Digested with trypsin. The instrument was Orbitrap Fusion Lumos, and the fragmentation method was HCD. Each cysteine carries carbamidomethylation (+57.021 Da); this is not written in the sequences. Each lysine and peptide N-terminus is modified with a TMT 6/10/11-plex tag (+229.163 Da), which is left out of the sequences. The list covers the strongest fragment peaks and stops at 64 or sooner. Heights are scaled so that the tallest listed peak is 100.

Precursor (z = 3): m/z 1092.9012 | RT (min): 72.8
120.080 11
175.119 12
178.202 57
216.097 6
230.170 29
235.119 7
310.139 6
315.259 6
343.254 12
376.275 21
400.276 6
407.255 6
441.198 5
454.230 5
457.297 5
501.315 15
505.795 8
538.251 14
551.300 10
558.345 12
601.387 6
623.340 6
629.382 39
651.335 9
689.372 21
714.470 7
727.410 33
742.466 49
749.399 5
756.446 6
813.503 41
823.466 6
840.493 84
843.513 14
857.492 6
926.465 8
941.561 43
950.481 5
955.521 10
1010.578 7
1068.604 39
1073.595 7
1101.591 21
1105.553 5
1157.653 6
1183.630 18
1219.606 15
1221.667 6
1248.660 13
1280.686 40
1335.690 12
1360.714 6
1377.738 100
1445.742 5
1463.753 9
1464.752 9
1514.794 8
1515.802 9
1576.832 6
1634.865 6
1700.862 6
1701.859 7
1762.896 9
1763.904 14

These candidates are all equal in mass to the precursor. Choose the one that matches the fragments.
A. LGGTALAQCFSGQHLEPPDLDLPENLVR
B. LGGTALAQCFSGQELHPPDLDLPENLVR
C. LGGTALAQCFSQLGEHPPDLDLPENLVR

Option C.

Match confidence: 99%
Identified fragments:
mz,ion
1377.738,y12
840.493,y7
742.466,b6
941.561,b8
813.503,b7
1280.686,y11
629.382,b5
1068.604,y9
727.410,y6
230.170,tag ion
1101.591,b9
689.372,y12++
1183.630,y10
501.315,y4
1763.904,b15 isotope
538.251,internal PPDLD
1248.660,b10
558.345,b4
343.254,b1
1335.690,b11
175.119,y1
120.080,imm(F)
955.521,y8
1464.752,b12 isotope
651.335,internal PPDLDL
1762.896,b15
1463.753,b12
1515.802,y13 isotope
1514.794,y13
235.119,internal HP
1073.595,a9
1701.859,y15 isotope
714.470,a6
1576.832,b13
601.387,a5
823.466,y7-NH3
315.259,a1
1360.714,y12-NH3
400.276,b2
1700.862,y15
216.097,internal SQ
310.139,internal PPD
441.198,internal PDLD
950.481,b16++
454.230,internal LPEN
457.297,b3